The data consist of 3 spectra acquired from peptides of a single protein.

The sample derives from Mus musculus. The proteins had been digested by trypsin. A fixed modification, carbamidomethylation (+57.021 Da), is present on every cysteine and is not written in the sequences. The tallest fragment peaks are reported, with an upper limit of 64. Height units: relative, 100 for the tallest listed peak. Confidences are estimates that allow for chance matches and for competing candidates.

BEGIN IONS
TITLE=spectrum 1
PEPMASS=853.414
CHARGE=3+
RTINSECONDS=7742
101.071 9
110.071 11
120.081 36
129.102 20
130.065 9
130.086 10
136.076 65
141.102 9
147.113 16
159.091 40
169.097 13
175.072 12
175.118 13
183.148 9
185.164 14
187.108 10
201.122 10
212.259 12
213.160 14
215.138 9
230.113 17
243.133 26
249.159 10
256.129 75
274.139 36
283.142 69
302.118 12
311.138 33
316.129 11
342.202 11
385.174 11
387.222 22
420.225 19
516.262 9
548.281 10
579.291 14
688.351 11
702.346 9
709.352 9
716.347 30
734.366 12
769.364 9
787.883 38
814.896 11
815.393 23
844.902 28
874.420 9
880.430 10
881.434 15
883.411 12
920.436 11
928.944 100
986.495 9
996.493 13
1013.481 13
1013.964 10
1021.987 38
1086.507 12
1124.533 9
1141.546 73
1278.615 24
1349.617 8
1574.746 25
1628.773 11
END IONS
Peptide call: SSVLEWPANPQAHPYFWQCLK (99%)
Fragment ions:
  101.071 Imm-Q
  110.071 Imm-H
  120.081 Imm-F
  129.102 y1-H2O
  130.086 y1-NH3
  136.076 Imm-Y
  141.102 internal PA-CO
  147.113 y1
  159.091 Imm-W
  169.097 internal PA
  175.072 b2
  185.164 internal VL-CO
  187.108 internal SV
  213.160 internal VL
  215.138 internal LE-CO
  243.133 internal LE
  256.129 b3-H2O
  274.139 b3
  283.142 internal PAN
  311.138 internal YF
  316.129 internal EW
  342.202 internal VLE
  387.222 b4
  420.225 y3
  516.262 b5
  548.281 y4
  579.291 internal PANPQA
  702.346 b6
  709.352 b13 2+
  734.366 y5
  787.883 y12 2+
  844.902 y13 2+
  880.430 y14 2+
  881.434 y6
  920.436 y15-NH3 2+
  928.944 y15 2+
  1013.481 y16-NH3 2+
  1021.987 y16 2+
  1086.507 y17 2+
  1124.533 y8-NH3
  1141.546 y8
  1278.615 y9
  1574.746 y12

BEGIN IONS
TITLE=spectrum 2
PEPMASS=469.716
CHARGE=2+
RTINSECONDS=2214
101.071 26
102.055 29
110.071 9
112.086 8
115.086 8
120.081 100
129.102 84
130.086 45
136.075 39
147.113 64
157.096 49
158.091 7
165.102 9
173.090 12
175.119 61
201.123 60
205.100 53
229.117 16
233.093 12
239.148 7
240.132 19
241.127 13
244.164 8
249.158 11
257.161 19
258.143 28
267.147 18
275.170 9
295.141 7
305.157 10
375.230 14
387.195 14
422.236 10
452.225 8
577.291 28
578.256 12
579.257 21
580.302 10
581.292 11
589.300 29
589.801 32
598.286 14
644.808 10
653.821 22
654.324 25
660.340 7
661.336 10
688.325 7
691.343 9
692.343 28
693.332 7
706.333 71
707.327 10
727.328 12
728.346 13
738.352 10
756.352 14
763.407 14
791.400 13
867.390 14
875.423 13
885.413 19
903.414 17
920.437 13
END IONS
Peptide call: TMESDSLR (95%)
Fragment ions:
  102.055 Imm-E
  112.086 Imm-R-NH3
  158.091 y1-NH3
  175.119 y1
  205.100 a2
  233.093 b2
  375.230 y3
  577.291 y5
  688.325 y6-H2O
  706.333 y6

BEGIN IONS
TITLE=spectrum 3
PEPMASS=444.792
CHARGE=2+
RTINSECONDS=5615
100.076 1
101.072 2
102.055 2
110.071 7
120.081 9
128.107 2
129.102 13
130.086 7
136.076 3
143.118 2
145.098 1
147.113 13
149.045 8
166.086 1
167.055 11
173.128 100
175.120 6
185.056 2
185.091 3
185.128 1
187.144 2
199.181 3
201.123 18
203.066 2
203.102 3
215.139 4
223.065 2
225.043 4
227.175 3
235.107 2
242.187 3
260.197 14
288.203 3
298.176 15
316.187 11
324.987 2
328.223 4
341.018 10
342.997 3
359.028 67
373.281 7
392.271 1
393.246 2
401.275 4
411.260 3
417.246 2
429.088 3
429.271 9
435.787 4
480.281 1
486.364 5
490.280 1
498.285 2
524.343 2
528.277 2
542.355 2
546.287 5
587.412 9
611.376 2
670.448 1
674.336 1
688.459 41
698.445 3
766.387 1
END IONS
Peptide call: SLTTLILK (99%)
Fragment ions:
  129.102 y1-H2O
  130.086 y1-NH3
  147.113 y1
  173.128 a2
  185.091 internal TT-H2O
  187.144 internal LT-CO
  199.181 internal LI-CO
  201.123 b2
  203.102 internal TT
  215.139 internal LT
  227.175 internal LI
  242.187 y2-H2O
  260.197 y2
  298.176 internal LTT-H2O
  316.187 internal LTT
  328.223 internal TLI
  373.281 y3
  392.271 y7-H2O 2+
  401.275 y7 2+
  429.271 internal LTTL
  435.787 prec-H2O 2+
  486.364 y4
  587.412 y5
  611.376 b6-H2O
  670.448 y6-H2O
  688.459 y6

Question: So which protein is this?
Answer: Toll-like receptor 7 (Tlr7, P58681).

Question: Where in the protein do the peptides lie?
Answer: TMESDSLR (616-623), SLTTLILK (725-732), SSVLEWPANPQAHPYFWQCLK (1011-1031).

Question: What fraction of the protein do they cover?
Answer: covered=37; length=1050 residues; coverage=4%